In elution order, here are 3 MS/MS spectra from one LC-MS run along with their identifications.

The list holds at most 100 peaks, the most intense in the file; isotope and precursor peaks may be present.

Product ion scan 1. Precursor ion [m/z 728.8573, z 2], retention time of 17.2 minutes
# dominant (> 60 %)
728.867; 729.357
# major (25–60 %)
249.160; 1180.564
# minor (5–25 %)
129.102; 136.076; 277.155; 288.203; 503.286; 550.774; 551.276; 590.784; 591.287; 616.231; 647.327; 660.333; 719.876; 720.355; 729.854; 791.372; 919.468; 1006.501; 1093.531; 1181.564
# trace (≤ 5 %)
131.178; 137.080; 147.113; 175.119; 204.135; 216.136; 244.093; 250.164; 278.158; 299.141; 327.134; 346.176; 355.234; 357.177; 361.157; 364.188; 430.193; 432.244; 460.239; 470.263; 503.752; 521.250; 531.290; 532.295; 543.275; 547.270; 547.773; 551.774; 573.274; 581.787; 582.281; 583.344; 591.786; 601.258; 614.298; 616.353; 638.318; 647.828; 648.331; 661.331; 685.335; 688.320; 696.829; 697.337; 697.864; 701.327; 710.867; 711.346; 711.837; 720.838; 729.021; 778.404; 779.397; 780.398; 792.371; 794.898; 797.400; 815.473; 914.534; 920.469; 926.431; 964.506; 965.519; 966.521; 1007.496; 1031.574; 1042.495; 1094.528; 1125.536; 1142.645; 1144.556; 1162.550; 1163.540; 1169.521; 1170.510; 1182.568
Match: YISSSKMENEIR
Certainty: 99%
Formula: C61H101N17O22S
Bond coverage: 10 of 11
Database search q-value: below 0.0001
Source protein: Heat shock protein 70 (Celly_2124, F0REX0)
Taxon: Cellulophaga lytica
Matched peaks: 136.076 imm Y, 137.080 imm Y iso1, 175.119 y1+, 216.136 internal-SK, 244.093 internal-EN, 249.160 a2+, 250.164 a2+ iso1, 277.155 b2+, 278.158 b2+ iso1, 288.203 y2+, 346.176 b3-H2O+, 357.177 internal-NEI, 364.188 b3+, 460.239 y7++, 503.752 y8++, 531.290 y4+, 532.295 y4+ iso1, 547.270 y9++, 547.773 y9++ iso1, 590.784 y10++, 591.287 y10++ iso1, 591.786 y10++ iso2, 638.318 y11-H2O++, 647.327 y11++, 647.828 y11++ iso1, 648.331 y11++ iso2, 660.333 y5+, 661.331 y5+ iso1, 791.372 y6+, 792.371 y6+ iso1, 919.468 y7+, 920.469 y7+ iso1, 926.431 b8+, 1006.501 y8+, 1007.496 y8+ iso1, 1093.531 y9+, 1094.528 y9+ iso1, 1162.550 y10-H2O+, 1169.521 b10+, 1180.564 y10+, 1181.564 y10+ iso1, 1182.568 y10+ iso2

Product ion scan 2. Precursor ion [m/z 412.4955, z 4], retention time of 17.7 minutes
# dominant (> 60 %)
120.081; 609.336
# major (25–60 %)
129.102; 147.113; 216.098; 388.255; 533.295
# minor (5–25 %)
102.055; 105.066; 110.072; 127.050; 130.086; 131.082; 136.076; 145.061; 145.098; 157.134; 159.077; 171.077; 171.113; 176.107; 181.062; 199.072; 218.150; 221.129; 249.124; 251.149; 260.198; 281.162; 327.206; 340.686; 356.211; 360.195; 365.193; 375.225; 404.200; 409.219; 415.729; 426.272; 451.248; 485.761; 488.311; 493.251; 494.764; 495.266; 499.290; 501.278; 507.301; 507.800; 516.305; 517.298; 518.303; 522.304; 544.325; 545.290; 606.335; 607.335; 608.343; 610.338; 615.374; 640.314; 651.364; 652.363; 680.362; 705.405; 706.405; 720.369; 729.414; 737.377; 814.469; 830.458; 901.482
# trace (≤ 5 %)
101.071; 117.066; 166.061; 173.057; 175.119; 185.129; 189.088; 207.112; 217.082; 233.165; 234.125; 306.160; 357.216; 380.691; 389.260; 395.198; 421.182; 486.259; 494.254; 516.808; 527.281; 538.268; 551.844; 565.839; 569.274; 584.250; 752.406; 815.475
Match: IHNQIVKPTVEGLAK
Certainty: 99%
Formula: C74H127N21O21
Bond coverage: 11 of 14
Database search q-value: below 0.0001
Source protein: Phosphoribosylamine--glycine ligase (purD, F0RHE9)
Taxon: Cellulophaga lytica
Matched peaks: 101.071 imm Q, 102.055 imm E, 110.072 imm H, 129.102 y1-H2O+, 130.086 y1-NH3+, 147.113 y1+, 218.150 y2+, 251.149 b2+, 327.206 internal-KPT, 365.193 b3+, 388.255 y4+, 389.260 y4+ iso1, 426.272 internal-VKPT, 493.251 b4+, 494.254 b4+ iso1, 499.290 y5-H2O+, 507.301 b9-H2O++, 507.800 b9-H2O++ iso1, 516.305 b9++, 516.808 b9++ iso1, 517.298 y5+, 518.303 y5+ iso1, 565.839 b10++, 606.335 b5+, 607.335 b5+ iso1, 705.405 b6+, 706.405 b6+ iso1, 814.469 y8+, 815.475 y8+ iso1

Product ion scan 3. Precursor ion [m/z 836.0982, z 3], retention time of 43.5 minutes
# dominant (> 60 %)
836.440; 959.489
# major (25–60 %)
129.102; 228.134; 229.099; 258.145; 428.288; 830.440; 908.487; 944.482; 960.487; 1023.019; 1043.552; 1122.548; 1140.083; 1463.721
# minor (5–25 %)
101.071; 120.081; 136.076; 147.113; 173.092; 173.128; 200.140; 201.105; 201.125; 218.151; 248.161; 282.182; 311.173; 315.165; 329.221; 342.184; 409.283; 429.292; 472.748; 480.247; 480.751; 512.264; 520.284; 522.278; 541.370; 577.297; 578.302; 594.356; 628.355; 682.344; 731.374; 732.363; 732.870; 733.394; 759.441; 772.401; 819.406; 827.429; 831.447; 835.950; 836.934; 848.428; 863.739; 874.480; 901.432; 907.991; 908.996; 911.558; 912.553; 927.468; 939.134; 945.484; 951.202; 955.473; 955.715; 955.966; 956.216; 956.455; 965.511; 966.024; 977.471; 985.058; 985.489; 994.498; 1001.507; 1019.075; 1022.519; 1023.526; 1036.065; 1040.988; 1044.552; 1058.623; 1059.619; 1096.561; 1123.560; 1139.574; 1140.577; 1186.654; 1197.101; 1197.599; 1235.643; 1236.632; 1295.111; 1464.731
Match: ATDKPFAVNVPMLYPNVEEIMK
Certainty: 99%
Formula: C114H180N26O33S2
Bond coverage: 10 of 21
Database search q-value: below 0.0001
Source protein: 2-nitropropane dioxygenase NPD (Celly_0217, F0RGM7)
Taxon: Cellulophaga lytica
Matched peaks: 120.081 imm F, 129.102 y1-H2O+, 136.076 imm Y, 147.113 y1+, 173.092 b2+, 311.173 internal-NVP, 342.184 internal-PML, 472.748 b9++, 480.247 y8++, 480.751 y8++ iso1, 520.284 y4+, 522.278 b10++, 682.344 internal-PNVEEI, 731.374 b7+, 732.363 y12++, 732.870 y12++ iso1, 830.440 b8+, 831.447 b8+ iso1, 927.468 b9-NH3+, 944.482 b9+, 945.484 b9+ iso1, 959.489 y8+, 960.487 y8+ iso1, 985.489 b18-NH3++, 1043.552 b10+, 1044.552 b10+ iso1, 1122.548 y9+, 1123.560 y9+ iso1, 1235.643 y10+, 1463.721 y12+, 1464.731 y12+ iso1

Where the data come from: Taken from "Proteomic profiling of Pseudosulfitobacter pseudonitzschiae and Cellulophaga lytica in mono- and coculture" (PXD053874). The study's record names Cellulophaga lytica and Pseudosulfitobacter pseudonitzschiae. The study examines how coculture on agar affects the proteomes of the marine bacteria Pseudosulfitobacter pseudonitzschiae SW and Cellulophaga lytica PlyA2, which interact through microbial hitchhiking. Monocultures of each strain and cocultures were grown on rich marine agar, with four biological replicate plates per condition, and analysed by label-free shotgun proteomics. Sample conditions: material: cells from agar colonies; medium: RMAR agar (1.2% agar). Protein cleavage by trypsin. How were the spectra acquired? On Orbitrap Exploris 480, using HCD.